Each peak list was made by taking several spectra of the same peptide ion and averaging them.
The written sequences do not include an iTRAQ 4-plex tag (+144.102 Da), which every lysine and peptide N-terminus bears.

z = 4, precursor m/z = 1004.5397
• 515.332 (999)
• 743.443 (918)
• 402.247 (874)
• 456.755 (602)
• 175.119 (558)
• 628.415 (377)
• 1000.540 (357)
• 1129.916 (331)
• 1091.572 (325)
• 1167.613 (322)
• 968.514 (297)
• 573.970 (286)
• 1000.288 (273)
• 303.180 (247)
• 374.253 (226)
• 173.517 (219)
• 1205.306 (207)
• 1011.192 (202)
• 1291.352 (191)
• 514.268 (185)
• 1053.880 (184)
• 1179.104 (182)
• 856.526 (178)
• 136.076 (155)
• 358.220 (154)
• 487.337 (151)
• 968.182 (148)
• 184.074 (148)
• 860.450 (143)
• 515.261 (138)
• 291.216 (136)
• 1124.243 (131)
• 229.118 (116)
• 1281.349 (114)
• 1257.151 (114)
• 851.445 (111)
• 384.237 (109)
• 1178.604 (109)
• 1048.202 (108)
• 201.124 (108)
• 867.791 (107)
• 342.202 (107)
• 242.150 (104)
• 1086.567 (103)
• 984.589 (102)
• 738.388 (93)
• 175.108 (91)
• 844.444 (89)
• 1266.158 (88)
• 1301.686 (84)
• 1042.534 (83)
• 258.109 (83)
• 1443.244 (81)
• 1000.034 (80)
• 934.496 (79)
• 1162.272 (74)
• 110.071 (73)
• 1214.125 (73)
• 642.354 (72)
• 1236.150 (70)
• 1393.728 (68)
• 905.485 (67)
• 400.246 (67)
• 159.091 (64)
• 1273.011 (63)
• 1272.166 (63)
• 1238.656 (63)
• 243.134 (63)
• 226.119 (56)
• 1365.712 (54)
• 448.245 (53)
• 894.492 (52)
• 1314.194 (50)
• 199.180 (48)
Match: GTVLLDLQETSLAGVANQLLDRFIFEDQIRPQDR
Match confidence: 0.90
Chemical formula: C174[13C]3H288N49[15N]O56
Calculated monoisotopic mass: 4014.1296 Da
Matched intensity: 76%
Bonds covered: 16 of 33
Interpreted peaks: 515.332 = b4, 743.443 = b6, 402.247 = b3, 456.755 = y7^2, 175.119 = y1, 628.415 = b5, 1000.540 = prec-17^4 isotope, 1129.916 = y29^3, 1091.572 = y28^3, 968.514 = y25^3 isotope, 573.970 = y13^3, 1000.288 = prec-17^4, 303.180 = b2, 374.253 = a3, 1205.306 = y31^3, 1011.192 = y26^3, 514.268 = y8^2, 1053.880 = y27^3, 1179.104 = y19-17^2, 856.526 = b7, 487.337 = a4, 968.182 = y25^3, 860.450 = y13^2, 515.261 = y4, 229.118 = internal LD, 1257.151 = y21-17^2, 851.445 = y13-18^2, 384.237 = b3-18, 1178.604 = y19-18^2, 201.124 = internal TV, 867.791 = y22^3, 342.202 = internal LLD, 242.150 = internal LQ, 1086.567 = y17-17^2, 984.589 = b8, 258.109 = internal QE, 1443.244 = y25-17^2, 1000.034 = prec-18^4, 934.496 = y24^3, 905.485 = y23^3, 226.119 = internal PQ, 448.245 = y7-17^2, 894.492 = y7-18

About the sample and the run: Taxon: Plasmodium falciparum. MS2 fragmentation method: HCD.